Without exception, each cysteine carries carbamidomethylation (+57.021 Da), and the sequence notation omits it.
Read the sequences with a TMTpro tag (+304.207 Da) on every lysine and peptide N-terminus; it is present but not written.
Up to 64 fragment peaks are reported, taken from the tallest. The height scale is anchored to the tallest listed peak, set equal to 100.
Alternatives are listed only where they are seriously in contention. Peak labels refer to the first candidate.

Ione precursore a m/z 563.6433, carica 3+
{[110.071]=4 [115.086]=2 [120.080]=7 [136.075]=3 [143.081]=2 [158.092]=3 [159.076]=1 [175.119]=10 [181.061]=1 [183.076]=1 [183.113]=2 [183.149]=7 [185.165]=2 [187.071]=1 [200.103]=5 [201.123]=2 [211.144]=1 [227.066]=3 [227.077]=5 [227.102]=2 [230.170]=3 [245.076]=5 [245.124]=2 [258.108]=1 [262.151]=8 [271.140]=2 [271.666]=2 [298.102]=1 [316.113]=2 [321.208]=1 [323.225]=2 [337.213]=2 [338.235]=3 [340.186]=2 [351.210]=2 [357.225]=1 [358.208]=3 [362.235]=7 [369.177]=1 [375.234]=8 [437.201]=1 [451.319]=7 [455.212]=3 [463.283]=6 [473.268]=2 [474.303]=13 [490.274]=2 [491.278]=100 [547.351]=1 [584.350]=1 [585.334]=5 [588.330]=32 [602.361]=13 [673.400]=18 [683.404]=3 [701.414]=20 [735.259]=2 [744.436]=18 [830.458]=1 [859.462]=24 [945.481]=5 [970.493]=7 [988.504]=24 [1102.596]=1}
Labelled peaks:
115.086  int(AA-CO)
143.081  int(AA)
158.092  y(1)-NH3+
159.076  int(DA-CO)
175.119  y(1)+
183.113  int(IS-H2O)
183.149  int(PI-CO)
187.071  int(DA)
200.103  int(AQ)
201.123  int(IS)
211.144  int(PI)
227.066  int(ED-H2O)
227.102  int(EP)
245.076  int(ED)
245.124  y(2)-NH3+
258.108  int(DAA)
262.151  y(2)+
271.140  int(AAQ)
298.102  int(EDA-H2O)
316.113  int(EDA)
340.186  int(EPI)
357.225  y(3)-H2O+
358.208  y(3)-NH3+
362.235  b(1)+
375.234  y(3)+
455.212  int(PIED)
463.283  a(2)+
473.268  b(2)-H2O+
474.303  y(4)+
491.278  b(2)+
584.350  y(5)-H2O+
585.334  y(5)-NH3+
588.330  b(3)+
602.361  y(5)+
673.400  y(6)+
683.404  b(4)-H2O+
701.414  b(4)+
744.436  y(7)+
830.458  b(5)+
859.462  y(8)+
945.481  b(6)+
970.493  y(9)-H2O+
988.504  y(9)+
Candidate sequences: {"GEPIEDAAQVISR": "99%"}
Mods: only the fixed ones; Calculated monoisotopic mass: 1687.9066 Da; Error: +0.9 ppm; Explained intensity: 87%; Order not shown by the fragments: none

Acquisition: Digestion was done with trypsin. MS/MS acquired on Orbitrap Exploris 480. Fragment peaks have been charge-reduced to 1+ wherever their charge could be determined.